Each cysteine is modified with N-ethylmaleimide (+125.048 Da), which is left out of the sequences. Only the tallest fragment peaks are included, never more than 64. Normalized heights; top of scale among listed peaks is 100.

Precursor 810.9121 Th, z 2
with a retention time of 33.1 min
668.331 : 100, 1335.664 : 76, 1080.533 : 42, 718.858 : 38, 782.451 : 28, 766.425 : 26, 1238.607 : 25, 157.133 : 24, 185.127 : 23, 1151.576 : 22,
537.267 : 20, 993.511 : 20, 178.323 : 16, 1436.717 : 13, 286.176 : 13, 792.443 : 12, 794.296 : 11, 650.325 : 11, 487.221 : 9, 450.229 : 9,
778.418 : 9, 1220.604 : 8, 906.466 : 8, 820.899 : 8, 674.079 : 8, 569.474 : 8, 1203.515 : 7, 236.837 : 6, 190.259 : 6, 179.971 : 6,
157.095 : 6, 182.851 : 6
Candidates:
* AITPSASSQQLSSSTR (very high, 99%)
Modified residues: none | Formula: C65H113N21O27 | Monoisotopic mass: 1619.8115 Da | Matched intensity: 72% | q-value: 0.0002 | Measured neutral mass: 1619.810 Da
Peak annotations: y4 450.229, y5 537.267, y7 778.418, y8 906.466, y9 993.511, y10 1080.533, y11 1151.576, y12 1238.607, y13 1335.664, y13++ 668.331, y14 1436.717, y14++ 718.858, b2 185.127, b3 286.176, y12-H2O 1220.604, a2 157.133

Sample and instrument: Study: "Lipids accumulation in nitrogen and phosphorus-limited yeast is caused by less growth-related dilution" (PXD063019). The study's record names Yarrowia lipolytica and Rhodotorula toruloides. The sample: strain: IFO0880; material: cells; method: label-free data-dependent acquisition, Orbitrap Fusion Lumos. The proteins had been digested by trypsin. MS/MS fragmentation: HCD.